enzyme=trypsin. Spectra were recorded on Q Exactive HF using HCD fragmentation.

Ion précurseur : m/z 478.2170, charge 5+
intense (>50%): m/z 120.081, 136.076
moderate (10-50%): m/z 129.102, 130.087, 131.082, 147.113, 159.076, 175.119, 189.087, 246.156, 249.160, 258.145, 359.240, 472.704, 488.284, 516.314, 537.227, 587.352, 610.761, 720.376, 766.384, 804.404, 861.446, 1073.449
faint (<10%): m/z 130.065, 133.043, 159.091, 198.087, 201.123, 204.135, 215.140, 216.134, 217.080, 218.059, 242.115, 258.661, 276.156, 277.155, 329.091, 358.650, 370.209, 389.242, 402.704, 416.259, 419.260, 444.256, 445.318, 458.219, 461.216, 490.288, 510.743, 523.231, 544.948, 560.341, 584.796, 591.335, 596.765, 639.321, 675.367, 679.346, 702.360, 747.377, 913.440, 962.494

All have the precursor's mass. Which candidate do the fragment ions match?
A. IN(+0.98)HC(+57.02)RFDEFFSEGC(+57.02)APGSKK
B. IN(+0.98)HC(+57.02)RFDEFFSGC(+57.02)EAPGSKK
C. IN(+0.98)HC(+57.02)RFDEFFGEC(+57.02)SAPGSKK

(A)
Looking at matched b and y ions, we get 13 for A, 10 for B and 10 for C.

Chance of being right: 90%
Ions assigned: F immonium 120.08, y1-18 129.10, y1-17 130.09, C(cam) immonium 133.04, y1 147.11, a2 201.12, int(PGS) 242.12, y5(2+) 258.66, int(PGSK) 370.21, y8(2+) 402.70, y4 419.26, y9-18(2+) 458.22, b7(2+) 472.70, y10(2+) 510.74, y5 516.31, b8(2+) 537.23, y6 587.35, b9(2+) 610.76, y7 747.38, y8 804.40, b8 1073.45